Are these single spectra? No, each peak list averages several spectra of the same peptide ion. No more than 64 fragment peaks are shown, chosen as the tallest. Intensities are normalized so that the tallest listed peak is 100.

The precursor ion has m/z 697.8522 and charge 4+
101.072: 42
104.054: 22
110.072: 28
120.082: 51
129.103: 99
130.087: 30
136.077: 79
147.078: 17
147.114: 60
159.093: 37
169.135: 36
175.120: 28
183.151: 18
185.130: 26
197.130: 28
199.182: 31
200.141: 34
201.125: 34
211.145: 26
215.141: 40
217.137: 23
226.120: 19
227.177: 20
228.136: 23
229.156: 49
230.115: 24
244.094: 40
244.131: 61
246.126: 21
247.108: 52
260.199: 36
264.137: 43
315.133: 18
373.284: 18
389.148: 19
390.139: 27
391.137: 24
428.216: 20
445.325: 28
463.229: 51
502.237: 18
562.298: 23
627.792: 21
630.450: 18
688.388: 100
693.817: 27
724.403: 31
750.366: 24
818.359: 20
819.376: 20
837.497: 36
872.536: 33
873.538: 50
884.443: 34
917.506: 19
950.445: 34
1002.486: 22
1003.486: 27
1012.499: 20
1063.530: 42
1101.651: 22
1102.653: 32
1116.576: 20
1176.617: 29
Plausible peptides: {"YEIGREAMLLLLDQMQGQHVGSGSR": "90%"}
Mods: none
Calculated mass: 2787.3796 Da
Explained intensity: 25%
Source protein: HTH-type transcriptional repressor CytR (cytR, P0ACN7)
Labelled peaks: y_1 = 175.120, y_6 = 562.298, y_9 = 884.443, y_10 = 1012.499, y_13 2+ = 693.817, y_14 2+ = 750.366, b_8 = 950.445, b_9 = 1063.530, b_10 = 1176.617, y_12-NH3 2+ = 627.792, int. VGS-H2O = 226.120, int. VGS = 244.131, Imm-Q = 101.072, Imm-M = 104.054, Imm-H = 110.072, Imm-Y = 136.077

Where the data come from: The specimen is from Escherichia coli. The spectra were recorded with HCD fragmentation.